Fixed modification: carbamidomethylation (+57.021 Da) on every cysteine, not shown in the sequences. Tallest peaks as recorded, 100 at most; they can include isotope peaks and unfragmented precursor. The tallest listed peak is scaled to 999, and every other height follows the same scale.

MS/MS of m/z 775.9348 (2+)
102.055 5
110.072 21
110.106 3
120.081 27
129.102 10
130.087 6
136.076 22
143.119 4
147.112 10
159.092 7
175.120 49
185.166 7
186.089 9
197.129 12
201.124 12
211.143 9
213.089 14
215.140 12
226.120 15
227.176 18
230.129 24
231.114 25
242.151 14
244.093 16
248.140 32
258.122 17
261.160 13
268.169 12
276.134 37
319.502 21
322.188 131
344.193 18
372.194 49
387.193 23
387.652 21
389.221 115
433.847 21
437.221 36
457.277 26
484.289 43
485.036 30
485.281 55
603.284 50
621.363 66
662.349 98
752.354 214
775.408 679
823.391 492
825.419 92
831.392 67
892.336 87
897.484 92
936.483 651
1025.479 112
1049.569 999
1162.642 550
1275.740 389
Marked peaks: 175.12: y1, 322.19: y2, 437.22: y3, 752.35: y6, 823.39: y7, 936.48: y8, 1049.57: y9, 1162.64: y10, 1275.74: y11, 276.13: b2, 389.22: b3, 258.12: b2-H2O, 372.19: b3-NH3, 484.29: b4-H2O, 485.28: b4-NH3, 248.14: a2, 227.18: LL internal, 261.16: FL internal, 102.06: imm. E, 120.08: imm. F
Sequences that fit:
#1 QFLLLLASVEDFR (0.99)
Calculated mass: 1549.8504 Da | Explained intensity: 69% | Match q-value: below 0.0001 | Order not shown by the fragments: Q1-F2, S8-E10

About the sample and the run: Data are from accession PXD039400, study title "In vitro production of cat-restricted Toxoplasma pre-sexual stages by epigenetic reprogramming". The study covers Homo sapiens and Toxoplasma gondii RH. Cleavage enzyme: trypsin. MS instrument: Q Exactive HF.